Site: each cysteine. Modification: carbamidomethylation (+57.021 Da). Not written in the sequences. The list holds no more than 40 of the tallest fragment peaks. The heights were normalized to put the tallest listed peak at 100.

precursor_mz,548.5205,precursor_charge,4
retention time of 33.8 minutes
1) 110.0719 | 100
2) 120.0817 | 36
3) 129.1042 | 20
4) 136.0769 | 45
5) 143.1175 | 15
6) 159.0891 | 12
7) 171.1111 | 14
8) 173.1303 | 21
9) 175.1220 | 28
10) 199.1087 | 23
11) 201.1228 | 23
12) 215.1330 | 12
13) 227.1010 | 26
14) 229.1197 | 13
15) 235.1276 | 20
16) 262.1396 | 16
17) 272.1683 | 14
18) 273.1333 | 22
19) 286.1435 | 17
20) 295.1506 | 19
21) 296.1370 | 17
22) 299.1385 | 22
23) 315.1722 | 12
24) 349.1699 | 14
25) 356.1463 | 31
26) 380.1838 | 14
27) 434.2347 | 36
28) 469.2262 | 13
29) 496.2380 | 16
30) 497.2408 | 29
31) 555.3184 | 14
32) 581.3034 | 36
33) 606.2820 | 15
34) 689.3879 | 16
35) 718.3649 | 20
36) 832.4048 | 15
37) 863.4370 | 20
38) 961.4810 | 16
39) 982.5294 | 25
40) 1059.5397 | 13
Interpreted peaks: 434.2347 y4, 581.3034 y5 +F, 718.3649 y6 +H, 832.4048 y7 +N, 1059.5397 y9 +VQ, 201.1228 b2 +VT, 173.1303 a2, 171.1111 int(TP-CO), 199.1087 int(TP), 227.1010 int(PE), 356.1463 int(PEE), 469.2262 int(PEEL), 110.0719 imm H, 120.0817 imm F, 136.0769 imm Y
Top candidate: VTPEELHYYVQNHFTSAR (prob. 90%)
Elemental formula: C99H143N27O30
Explained intensity: 51%
Cleavages seen: 6 of 17
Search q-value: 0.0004
Species: Oryctolagus cuniculus
Neutral mass: 2190.053 Da
Residues whose order the peaks leave open: V1-T2, P3-Y9, V10-Q11, T15-R18

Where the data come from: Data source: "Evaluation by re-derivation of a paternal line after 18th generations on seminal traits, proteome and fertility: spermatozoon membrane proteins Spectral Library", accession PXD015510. Organism(s): Oryctolagus cuniculus cuniculus. Digestion: trypsin. The spectra were recorded on TripleTOF 5600.